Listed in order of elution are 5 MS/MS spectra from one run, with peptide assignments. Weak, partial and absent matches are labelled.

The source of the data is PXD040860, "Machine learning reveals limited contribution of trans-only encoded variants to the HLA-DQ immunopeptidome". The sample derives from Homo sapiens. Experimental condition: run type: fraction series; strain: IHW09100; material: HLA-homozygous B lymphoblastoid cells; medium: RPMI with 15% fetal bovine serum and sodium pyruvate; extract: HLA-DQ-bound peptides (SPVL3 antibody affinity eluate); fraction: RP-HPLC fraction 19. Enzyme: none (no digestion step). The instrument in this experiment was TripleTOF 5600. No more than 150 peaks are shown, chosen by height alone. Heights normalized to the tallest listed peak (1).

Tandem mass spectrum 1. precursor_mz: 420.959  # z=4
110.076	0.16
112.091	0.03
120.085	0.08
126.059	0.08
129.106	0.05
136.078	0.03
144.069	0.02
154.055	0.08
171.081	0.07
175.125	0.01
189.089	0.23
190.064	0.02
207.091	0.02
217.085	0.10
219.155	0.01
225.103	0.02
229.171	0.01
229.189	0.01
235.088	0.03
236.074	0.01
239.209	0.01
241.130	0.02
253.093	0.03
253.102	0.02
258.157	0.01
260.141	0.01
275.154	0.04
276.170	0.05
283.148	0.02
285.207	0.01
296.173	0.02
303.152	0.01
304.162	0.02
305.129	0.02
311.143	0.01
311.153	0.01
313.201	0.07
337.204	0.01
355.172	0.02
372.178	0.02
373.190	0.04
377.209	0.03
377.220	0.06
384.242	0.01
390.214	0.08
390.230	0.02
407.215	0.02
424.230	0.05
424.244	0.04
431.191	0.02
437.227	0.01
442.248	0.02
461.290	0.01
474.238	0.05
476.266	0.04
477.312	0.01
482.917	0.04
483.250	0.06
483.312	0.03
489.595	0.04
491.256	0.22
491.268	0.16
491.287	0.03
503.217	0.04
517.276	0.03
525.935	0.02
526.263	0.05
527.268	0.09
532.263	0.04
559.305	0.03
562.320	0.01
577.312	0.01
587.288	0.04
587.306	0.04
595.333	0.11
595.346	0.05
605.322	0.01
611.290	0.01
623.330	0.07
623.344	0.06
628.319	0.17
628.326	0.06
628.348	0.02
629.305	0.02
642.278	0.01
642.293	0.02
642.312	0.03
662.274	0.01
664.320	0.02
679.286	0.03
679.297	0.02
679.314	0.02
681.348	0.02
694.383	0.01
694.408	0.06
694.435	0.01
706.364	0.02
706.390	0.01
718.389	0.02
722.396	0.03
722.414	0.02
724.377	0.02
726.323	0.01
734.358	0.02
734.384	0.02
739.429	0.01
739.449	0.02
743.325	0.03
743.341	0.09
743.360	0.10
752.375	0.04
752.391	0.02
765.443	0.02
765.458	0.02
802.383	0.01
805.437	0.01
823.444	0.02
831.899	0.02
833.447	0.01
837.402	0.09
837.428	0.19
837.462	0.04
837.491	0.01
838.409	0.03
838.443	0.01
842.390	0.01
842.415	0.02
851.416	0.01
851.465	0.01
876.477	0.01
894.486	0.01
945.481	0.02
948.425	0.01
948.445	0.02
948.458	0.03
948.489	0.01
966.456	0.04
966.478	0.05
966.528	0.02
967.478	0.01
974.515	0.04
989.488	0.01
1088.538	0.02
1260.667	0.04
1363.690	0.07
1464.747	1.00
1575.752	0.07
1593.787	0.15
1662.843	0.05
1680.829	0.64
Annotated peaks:
276.170	y2
377.209	y3
491.256	y4
628.319	y5
743.341	y6
372.178	y6(2+)
842.415	y7
989.488	y8
1464.747	y12
1593.787	y13
217.085	b2
527.268	b9(2+)
258.157	y2-H2O
474.238	y4-NH3
611.290	y5-NH3
726.323	y6-NH3
724.377	y12-NH3(2+)
1575.752	y13-H2O
355.172	b4-H2O
587.288	b10-NH3(2+)
189.089	a2
1680.829	parent
313.201	internal-GVR
442.248	internal-EGVR
476.266	internal-GVRY
136.078	immonium Y
Best match: SEGVRYFVDHNTRT - 0.99
Chemical formula: C72H109N23O24
Matched intensity: 45%

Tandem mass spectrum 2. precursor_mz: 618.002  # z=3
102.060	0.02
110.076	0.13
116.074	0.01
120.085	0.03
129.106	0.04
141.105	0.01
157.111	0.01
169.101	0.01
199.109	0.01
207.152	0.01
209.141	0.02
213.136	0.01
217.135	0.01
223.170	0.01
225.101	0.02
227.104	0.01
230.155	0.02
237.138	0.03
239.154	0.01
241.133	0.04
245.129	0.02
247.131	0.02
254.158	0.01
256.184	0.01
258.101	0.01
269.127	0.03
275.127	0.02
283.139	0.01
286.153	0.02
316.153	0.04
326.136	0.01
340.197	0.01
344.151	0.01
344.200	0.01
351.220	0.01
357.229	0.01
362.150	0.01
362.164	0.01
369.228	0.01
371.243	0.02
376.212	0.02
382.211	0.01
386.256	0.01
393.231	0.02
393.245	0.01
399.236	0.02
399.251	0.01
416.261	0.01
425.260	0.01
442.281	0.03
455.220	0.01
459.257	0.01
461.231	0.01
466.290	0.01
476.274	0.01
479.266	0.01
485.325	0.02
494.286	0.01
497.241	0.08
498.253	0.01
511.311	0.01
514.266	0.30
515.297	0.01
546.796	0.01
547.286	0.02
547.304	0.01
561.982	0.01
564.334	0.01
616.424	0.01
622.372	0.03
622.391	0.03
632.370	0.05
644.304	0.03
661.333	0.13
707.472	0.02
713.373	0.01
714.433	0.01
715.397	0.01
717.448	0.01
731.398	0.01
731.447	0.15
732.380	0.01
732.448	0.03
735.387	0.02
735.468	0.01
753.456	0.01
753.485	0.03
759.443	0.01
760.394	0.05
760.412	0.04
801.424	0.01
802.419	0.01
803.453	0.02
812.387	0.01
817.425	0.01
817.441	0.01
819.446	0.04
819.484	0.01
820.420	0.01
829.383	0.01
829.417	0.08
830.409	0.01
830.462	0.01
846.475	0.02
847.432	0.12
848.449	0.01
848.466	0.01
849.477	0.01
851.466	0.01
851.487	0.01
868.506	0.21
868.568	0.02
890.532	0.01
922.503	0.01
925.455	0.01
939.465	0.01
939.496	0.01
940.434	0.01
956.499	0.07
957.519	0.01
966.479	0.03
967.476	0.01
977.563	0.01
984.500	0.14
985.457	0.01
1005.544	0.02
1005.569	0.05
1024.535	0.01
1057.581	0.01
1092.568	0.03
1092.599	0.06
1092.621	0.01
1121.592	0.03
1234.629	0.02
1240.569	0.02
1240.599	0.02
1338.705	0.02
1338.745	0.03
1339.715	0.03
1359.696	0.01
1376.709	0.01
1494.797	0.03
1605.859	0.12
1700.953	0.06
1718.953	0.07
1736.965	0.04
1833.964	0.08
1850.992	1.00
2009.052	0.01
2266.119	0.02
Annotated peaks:
247.131	y2
476.274	y4
632.370	y5
731.447	y6
868.506	y7
1005.569	y8
1092.599	y9
546.796	y9(2+)
1338.745	y11
848.449	y14(2+)
286.153	b2
399.236	b3
514.266	b4
661.333	b5
760.394	b6
847.432	b7
984.500	b8
1376.709	b11
1605.859	b13
803.453	b13(2+)
1718.953	b14
459.257	y4-NH3
714.433	y6-NH3
851.487	y7-NH3
494.286	y8-H2O(2+)
269.127	b2-NH3
382.211	b3-NH3
497.241	b4-NH3
644.304	b5-NH3
829.417	b7-H2O
830.409	b7-NH3
966.479	b8-H2O
1359.696	b11-NH3
1700.953	b14-H2O
851.466	b14-NH3(2+)
371.243	a3
819.446	a7
956.499	a8
209.141	internal-HV-CO
225.101	internal-SH
230.155	internal-TK
237.138	internal-HV
275.127	internal-HH
344.151	internal-SHH-H2O
357.229	internal-VRT
362.164	internal-SHH
386.256	internal-RTK
393.245	internal-HVR
461.231	internal-VSHH
485.325	internal-VRTK
498.253	b4-NH3 iso1
547.304	y9(2+) iso1
732.448	y6 iso1
967.476	b8-H2O iso1
Best match: RELDFVSHHVRTKLD - 0.99
Chemical formula: C81H130N26O24
Matched intensity: 49%

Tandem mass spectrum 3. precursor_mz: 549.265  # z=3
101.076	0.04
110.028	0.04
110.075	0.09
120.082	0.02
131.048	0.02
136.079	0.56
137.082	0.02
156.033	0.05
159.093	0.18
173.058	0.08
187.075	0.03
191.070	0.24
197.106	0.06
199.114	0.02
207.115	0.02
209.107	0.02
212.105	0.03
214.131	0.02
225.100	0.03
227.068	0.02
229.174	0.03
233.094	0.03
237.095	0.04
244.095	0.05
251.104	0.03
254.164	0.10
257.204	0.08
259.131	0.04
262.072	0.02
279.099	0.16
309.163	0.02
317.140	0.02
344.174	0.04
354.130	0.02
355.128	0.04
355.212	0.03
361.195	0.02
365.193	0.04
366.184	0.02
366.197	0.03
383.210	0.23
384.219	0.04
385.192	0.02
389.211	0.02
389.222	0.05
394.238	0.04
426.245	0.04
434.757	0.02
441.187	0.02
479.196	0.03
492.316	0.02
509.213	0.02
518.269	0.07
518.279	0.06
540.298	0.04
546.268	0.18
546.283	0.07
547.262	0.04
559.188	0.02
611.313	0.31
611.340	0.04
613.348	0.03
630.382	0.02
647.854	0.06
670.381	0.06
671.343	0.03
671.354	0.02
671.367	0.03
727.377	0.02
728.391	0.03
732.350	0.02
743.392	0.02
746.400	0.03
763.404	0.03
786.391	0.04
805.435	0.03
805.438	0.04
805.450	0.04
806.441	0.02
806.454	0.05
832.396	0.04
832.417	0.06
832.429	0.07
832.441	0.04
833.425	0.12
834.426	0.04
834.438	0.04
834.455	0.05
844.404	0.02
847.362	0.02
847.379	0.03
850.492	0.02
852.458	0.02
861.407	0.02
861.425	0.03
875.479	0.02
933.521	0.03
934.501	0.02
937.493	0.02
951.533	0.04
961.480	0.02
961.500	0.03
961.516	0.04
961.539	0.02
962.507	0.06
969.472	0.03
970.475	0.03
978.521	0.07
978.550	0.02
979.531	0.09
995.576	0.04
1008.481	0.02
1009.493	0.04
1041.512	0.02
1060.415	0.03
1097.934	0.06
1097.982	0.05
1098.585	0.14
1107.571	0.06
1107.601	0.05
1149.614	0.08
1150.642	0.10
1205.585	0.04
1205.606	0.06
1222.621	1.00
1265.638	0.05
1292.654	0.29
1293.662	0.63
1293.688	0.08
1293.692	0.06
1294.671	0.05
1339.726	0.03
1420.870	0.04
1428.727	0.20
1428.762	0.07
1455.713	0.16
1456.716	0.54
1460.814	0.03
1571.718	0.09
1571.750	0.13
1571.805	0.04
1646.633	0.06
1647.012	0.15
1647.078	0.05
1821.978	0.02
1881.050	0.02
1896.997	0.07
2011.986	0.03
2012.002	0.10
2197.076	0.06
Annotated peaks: no ion series assigned
Best match: not identified

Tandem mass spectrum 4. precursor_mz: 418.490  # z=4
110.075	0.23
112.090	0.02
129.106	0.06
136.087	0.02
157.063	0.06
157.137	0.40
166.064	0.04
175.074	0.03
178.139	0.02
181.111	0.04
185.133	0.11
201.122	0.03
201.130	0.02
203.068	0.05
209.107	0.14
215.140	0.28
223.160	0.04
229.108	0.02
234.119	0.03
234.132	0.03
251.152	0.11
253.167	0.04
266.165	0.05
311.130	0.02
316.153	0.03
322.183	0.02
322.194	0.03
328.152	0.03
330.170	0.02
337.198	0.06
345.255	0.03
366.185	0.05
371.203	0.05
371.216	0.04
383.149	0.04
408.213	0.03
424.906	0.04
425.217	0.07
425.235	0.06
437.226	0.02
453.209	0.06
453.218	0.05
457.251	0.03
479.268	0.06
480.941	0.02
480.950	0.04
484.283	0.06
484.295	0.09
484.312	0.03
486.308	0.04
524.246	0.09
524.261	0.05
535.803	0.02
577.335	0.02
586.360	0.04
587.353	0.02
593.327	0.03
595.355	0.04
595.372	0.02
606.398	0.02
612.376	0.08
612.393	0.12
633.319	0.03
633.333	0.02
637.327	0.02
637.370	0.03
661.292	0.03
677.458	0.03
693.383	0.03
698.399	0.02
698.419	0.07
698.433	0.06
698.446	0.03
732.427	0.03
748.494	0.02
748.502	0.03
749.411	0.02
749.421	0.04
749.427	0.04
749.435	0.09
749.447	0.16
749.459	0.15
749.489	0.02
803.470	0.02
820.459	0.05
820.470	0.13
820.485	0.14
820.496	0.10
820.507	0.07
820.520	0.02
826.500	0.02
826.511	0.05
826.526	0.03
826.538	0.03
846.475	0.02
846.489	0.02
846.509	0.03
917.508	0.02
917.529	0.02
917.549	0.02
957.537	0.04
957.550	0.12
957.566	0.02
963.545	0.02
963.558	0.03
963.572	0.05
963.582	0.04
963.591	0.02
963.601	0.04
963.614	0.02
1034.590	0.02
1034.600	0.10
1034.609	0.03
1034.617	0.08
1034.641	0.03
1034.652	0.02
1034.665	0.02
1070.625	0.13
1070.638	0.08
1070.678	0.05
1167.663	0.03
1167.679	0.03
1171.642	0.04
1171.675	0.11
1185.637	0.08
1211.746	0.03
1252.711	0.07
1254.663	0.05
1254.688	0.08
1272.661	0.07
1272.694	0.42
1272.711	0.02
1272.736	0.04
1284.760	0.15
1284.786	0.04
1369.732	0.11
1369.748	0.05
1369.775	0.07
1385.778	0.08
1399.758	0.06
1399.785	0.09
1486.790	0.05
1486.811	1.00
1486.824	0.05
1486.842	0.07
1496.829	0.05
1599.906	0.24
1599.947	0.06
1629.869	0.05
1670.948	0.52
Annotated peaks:
215.140	y2
330.170	y3
698.419	y6
826.511	y7
963.572	y8
1034.609	y9
1171.675	y10
1284.760	y11
1399.785	y12
1486.811	y13
1599.906	y14
185.133	b2
637.327	b6
577.335	y10-H2O(2+)
157.137	a2
1670.948	parent
316.153	internal-LSD
322.194	internal-LHA
337.198	internal-AHK
366.185	internal-DLH
371.203	internal-RVD
453.209	internal-SDLH
484.295	internal-LRVD
112.090	immonium R-NH3
Best match: ALSDLHAHKLRVDPV - 0.99
Chemical formula: C74H123N23O21
Matched intensity: 36%

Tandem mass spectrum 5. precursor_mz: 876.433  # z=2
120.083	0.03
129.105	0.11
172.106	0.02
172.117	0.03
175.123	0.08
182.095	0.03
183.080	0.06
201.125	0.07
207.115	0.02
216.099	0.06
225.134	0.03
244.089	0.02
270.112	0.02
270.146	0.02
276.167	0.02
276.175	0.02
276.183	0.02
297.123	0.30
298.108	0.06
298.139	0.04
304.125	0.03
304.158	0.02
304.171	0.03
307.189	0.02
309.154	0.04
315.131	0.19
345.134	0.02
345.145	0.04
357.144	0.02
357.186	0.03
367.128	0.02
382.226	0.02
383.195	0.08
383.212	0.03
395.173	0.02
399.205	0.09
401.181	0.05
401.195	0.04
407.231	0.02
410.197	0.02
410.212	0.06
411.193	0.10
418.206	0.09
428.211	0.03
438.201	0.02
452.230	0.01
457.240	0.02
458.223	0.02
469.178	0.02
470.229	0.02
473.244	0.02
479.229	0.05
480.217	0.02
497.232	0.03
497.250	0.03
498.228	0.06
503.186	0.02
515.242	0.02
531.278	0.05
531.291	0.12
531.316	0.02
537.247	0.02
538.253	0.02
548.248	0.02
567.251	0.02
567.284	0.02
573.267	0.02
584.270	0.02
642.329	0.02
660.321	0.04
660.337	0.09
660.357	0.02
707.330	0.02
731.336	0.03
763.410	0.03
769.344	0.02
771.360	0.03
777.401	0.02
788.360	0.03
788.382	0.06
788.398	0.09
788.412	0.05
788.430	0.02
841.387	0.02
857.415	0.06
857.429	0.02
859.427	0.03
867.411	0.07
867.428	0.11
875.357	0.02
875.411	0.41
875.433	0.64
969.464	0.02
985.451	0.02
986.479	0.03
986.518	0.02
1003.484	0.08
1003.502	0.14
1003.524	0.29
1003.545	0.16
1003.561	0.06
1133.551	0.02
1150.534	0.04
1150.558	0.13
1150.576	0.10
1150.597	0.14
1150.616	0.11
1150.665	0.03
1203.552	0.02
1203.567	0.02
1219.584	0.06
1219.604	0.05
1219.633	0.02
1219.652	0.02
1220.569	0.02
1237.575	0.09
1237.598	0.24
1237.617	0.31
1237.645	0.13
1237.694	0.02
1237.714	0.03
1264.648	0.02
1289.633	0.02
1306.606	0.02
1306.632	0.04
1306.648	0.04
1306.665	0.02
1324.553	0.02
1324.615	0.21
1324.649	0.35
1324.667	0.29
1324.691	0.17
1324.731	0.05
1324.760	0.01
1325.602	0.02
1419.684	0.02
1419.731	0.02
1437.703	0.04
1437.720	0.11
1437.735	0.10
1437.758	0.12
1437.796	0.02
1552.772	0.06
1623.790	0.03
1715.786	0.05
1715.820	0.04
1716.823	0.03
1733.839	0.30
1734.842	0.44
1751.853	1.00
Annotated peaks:
175.123	y1
304.158	y2
418.206	y3
531.291	y4
660.337	y5
788.382	y6
438.201	y7(2+)
1003.524	y8
1150.576	y9
1237.617	y10
1324.649	y11
1437.735	y12
1552.772	y13
1623.790	y14
315.131	b3
428.211	b4
515.242	b5
401.181	y3-NH3
642.329	y5-H2O
771.360	y6-NH3
857.415	y7-H2O
986.479	y8-NH3
1133.551	y9-NH3
567.284	y9-NH3(2+)
1219.604	y10-H2O
1220.569	y10-NH3
1306.632	y11-H2O
1419.731	y12-H2O
182.095	b2-H2O
183.080	b2-NH3
297.123	b3-H2O
298.108	b3-NH3
410.197	b4-H2O
411.193	b4-NH3
497.232	b5-H2O
498.228	b5-NH3
584.270	b6-H2O
731.336	b7-H2O
859.427	b8-H2O
1203.567	b11-H2O
172.106	a2
867.428	parent-H2O(2+)
1751.853	parent
345.145	internal-SQE
458.223	internal-SQEL
120.083	immonium F
Best match: QADLSSFKSQELNER - 0.99
Chemical formula: C73H118N22O28
Matched intensity: 40%